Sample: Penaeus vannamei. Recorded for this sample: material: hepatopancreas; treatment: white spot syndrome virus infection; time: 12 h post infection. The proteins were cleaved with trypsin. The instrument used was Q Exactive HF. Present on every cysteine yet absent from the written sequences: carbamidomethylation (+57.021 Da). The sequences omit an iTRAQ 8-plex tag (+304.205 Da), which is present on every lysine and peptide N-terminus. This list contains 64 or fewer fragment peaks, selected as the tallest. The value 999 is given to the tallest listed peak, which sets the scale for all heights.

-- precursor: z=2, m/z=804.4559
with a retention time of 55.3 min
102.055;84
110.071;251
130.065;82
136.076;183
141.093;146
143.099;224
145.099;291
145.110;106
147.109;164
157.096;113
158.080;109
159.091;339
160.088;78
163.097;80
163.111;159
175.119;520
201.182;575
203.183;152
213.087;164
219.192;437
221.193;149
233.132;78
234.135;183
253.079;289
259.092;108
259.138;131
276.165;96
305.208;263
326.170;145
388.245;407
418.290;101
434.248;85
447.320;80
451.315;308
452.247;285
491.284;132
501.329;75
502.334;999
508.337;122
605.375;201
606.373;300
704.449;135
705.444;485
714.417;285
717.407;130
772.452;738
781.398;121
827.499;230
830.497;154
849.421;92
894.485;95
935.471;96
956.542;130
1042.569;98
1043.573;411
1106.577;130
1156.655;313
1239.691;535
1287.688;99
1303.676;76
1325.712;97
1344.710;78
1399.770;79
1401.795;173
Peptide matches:
#1 M[+15.9949]ISELPDLLTR 99%
Modifications: oxidation on M1
Monoisotopic mass: 1606.8907 Da
Explained intensity: 38%
Backbone bonds with an ion: 8 of 10
Protein match: ALG-2 interacting protein x (C7M84_005137, A0A3R7PT21)
Neutral mass: 1606.897 Da
Assignments: y1 (175.119) | y2 (276.165) | y4 (502.334) | y6 (714.417) | y7 (827.499) | y8 (956.542) | y9 (1043.573) | y10 (1156.655) | b1 (452.247) | b4 (781.398) | b5 (894.485) | b7 (1106.577) | y2-NH3 (259.138) | b4-CH4SO (717.407) | b5-CH4SO (830.497) | b7-CH4SO (1042.569) | prec-CH4SO^2+ (772.452) | int. LPD (326.170) | imm(E) (102.055)